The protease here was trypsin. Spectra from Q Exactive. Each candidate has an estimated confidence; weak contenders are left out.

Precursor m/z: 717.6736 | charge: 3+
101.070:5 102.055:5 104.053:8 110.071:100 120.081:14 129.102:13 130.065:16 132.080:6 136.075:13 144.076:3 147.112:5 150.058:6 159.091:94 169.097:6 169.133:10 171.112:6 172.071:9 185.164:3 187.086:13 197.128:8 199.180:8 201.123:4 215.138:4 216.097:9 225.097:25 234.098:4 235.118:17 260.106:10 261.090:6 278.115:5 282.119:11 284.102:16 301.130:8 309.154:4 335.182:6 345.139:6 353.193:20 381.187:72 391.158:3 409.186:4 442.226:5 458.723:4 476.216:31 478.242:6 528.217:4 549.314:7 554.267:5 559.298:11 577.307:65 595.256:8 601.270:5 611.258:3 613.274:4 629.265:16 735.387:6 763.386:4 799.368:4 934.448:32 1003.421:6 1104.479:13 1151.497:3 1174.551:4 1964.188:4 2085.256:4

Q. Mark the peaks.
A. 150.058 is y1 | 278.115 is y2 | 476.216 is y4 | 613.274 is y5 | 1003.421 is y8 | 1104.479 is y9 | 225.097 is b2 | 282.119 is b3 | 381.187 is b4 | 478.242 is b5 | 577.307 is b6 | 763.386 is b7 | 934.448 is b9 | 260.106 is y2-H2O | 261.090 is y2-NH3 | 559.298 is b6-H2O | 458.723 is b9-H2O++ | 353.193 is a4 | 549.314 is a6 | 735.387 is a7 | 144.076 is internal NG-CO | 169.133 is internal VP-CO | 171.112 is internal GL | 172.071 is internal NG | 197.128 is internal VP | 215.138 is internal LT | 216.097 is internal TN | 235.118 is internal HP | 301.130 is internal WN | 345.139 is internal TNE | 391.158 is internal NEF | 528.217 is internal NEFH | 554.267 is internal PVWNG | 101.070 is Q immonium | 102.055 is E immonium | 104.053 is M immonium | 110.071 is H immonium | 120.081 is F immonium | 159.091 is W immonium

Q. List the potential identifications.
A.
  HSGVPVWNGLTNEFHPTQM [confident, 99%]

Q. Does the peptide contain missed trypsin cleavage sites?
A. Missed sites: 0.

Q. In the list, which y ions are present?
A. y1, y2, y4, y5, y8 and y9.

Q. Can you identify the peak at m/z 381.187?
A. m/z 381.187: b4, the first 4 residues (HSGV), charge 1+.